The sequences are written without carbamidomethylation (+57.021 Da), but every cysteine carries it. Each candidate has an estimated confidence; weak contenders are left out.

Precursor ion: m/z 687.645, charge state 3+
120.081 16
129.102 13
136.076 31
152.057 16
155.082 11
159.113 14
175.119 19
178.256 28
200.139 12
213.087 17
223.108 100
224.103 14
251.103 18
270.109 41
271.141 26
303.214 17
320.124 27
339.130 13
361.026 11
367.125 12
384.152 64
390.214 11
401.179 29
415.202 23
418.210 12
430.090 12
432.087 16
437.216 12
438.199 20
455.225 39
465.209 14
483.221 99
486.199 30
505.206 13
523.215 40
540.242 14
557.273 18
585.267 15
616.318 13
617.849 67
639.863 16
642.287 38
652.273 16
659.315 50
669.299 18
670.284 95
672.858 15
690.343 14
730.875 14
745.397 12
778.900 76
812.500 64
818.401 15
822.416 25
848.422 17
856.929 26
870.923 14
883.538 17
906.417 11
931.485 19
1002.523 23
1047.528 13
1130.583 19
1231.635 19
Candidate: SYS[Phospho]SPDITQALQEEEKR, medium; or SYSS[Phospho]PDITQALQEEEKR, very low
Localization is not certain.
Organism: Mus musculus
Precursor neutral mass: 2059.913 Da
Peaks accounted for for the leading candidate:
120.081 16 unassigned
129.102 13 unassigned
136.076 31 Imm-Y
152.057 16 unassigned
155.082 11 unassigned
159.113 14 unassigned
175.119 19 y1
178.256 28 unassigned
200.139 12 unassigned
213.087 17 unassigned
223.108 100 a2
224.103 14 unassigned
251.103 18 b2
270.109 41 unassigned
271.141 26 unassigned
303.214 17 y2
320.124 27 b3-H3PO4
339.130 13 unassigned
361.026 11 unassigned
367.125 12 unassigned
384.152 64 unassigned
390.214 11 unassigned
401.179 29 unassigned
415.202 23 unassigned
418.210 12 unassigned
430.090 12 unassigned
432.087 16 unassigned
437.216 12 unassigned
438.199 20 unassigned
455.225 39 unassigned
465.209 14 unassigned
483.221 99 unassigned
486.199 30 unassigned
505.206 13 unassigned
523.215 40 unassigned
540.242 14 unassigned
557.273 18 unassigned
585.267 15 unassigned
616.318 13 y10(2+)
617.849 67 unassigned
639.863 16 unassigned
642.287 38 unassigned
652.273 16 unassigned
659.315 50 unassigned
669.299 18 unassigned
670.284 95 unassigned
672.858 15 y11(2+)
690.343 14 y5
730.875 14 unassigned
745.397 12 unassigned
778.900 76 y13(2+)
812.500 64 unassigned
818.401 15 y6
822.416 25 y14(2+)
848.422 17 unassigned
856.929 26 y15-H3PO4(2+)
870.923 14 unassigned
883.538 17 unassigned
906.417 11 unassigned
931.485 19 y7
1002.523 23 y8
1047.528 13 unassigned
1130.583 19 y9
1231.635 19 y10

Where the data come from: The analysed material came from Mus musculus. Conditions of this sample: material: cerebellar neural progenitor cells (primary culture); extract: phosphopeptides. Digested with trypsin. The instrument in this experiment was LTQ Orbitrap Elite.